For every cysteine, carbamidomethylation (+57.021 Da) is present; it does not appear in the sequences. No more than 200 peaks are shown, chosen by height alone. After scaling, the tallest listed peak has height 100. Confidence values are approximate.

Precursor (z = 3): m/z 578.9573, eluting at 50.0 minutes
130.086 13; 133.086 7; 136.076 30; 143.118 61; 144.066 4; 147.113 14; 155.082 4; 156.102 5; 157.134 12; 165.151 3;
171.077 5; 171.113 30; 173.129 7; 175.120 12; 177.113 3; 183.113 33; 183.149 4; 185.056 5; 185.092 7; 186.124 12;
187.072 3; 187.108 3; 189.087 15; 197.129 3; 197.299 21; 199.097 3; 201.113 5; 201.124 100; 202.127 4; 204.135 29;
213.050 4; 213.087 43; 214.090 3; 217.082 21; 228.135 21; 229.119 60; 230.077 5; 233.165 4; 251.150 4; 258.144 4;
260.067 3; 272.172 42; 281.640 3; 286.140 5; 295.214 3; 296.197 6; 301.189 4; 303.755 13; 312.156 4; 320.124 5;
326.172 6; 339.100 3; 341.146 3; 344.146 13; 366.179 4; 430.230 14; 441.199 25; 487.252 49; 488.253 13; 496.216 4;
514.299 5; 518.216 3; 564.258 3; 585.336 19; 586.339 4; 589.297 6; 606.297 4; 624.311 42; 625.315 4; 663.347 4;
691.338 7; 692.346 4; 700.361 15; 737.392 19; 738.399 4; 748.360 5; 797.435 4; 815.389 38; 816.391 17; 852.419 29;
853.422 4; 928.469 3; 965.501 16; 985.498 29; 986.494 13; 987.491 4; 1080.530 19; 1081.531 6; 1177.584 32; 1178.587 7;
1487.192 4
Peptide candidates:
* LDIDTPDIDIHGPEGK [0.99]
Molecular formula: C75H119N19O28
Calculated monoisotopic mass: 1733.8472 Da
Mass error: +1.7 ppm
Share of listed intensity explained: 46%
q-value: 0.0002
Organism: Equus caballus
Measured neutral mass: 1733.850 Da
Residues whose order the peaks leave open: L1-D2, I3-T5, P13-E14
Interpreted peaks:
130.086,y1-NH3
147.113,y1
186.124,y2-H2O
187.108,y2-NH3
201.124,a2
202.127,a2 13C
204.135,y2
229.119,b2
326.172,int PDI
341.146,int GPEG
344.146,int DID
366.179,int DIH
430.230,y4
441.199,int PDID
487.252,y5
488.253,y5 13C
589.297,y11^2+
606.297,y6-H2O
624.311,y6
625.315,y6 13C
691.338,int PDIDIH
692.346,int PDIDIH 13C
737.392,y7
738.399,y7 13C
852.419,y8
853.422,y8 13C
965.501,y9
1080.530,y10
1081.531,y10 13C
1177.584,y11
1178.587,y11 13C

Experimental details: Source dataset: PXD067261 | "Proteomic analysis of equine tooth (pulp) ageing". The origin of the sample is Equus caballus. Recorded for this sample: material: dental pulp of cheek tooth; extract: guanidine hydrochloride extract. Digestion of the proteins employed trypsin. Data were collected on Q Exactive HF.